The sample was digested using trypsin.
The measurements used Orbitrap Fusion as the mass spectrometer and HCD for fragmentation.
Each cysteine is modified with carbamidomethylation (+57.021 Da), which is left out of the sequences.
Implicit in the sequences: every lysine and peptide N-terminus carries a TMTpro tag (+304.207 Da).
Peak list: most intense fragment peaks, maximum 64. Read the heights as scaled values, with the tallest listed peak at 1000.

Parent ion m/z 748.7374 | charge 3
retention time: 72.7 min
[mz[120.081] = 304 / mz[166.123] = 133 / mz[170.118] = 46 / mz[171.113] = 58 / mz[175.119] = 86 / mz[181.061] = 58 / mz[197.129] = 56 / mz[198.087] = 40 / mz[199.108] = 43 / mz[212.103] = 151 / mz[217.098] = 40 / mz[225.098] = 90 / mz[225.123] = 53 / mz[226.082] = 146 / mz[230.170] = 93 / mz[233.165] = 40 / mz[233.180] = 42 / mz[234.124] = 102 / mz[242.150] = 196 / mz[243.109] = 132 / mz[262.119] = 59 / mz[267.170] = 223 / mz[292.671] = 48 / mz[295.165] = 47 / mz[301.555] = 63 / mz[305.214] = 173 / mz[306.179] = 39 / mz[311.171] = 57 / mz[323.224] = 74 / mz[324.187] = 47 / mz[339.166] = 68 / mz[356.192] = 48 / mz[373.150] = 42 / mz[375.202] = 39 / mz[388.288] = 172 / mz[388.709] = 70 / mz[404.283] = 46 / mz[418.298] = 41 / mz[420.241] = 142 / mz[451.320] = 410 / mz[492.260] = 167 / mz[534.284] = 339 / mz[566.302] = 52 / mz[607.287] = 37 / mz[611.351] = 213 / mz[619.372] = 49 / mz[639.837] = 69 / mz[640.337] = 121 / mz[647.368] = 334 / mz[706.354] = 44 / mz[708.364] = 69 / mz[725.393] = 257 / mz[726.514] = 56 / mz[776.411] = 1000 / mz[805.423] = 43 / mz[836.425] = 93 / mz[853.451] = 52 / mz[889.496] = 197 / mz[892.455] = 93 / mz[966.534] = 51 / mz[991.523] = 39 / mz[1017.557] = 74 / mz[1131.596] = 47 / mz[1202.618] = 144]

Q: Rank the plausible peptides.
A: DNLELQNFLQNCK (99%)

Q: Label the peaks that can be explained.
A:
mz,ion
451.320,y1
611.351,y2
306.179,y2(2+)
725.393,y3
853.451,y4
966.534,y5
420.241,b1
534.284,b2
647.368,b3
776.411,b4
889.496,b5
1017.557,b6
1131.596,b7
708.364,y3-NH3
836.425,y4-NH3
619.372,a3
234.124,internal NF-CO
242.150,internal LQ
243.109,internal QN
262.119,internal NF
356.192,internal LQN
375.202,internal NFL
120.081,immonium F
305.214,cleaved tag

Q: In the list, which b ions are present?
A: b1, b2, b3, b4, b5, b6 and b7.

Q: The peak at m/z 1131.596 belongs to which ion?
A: m/z 1131.596, ion b7, the first 7 residues (DNLELQN), charge 1+.

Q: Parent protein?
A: Spectrin beta chain (LOC314251, A6HCB4), residues 1272 to 1284; it is shared, with other genes numbering 1.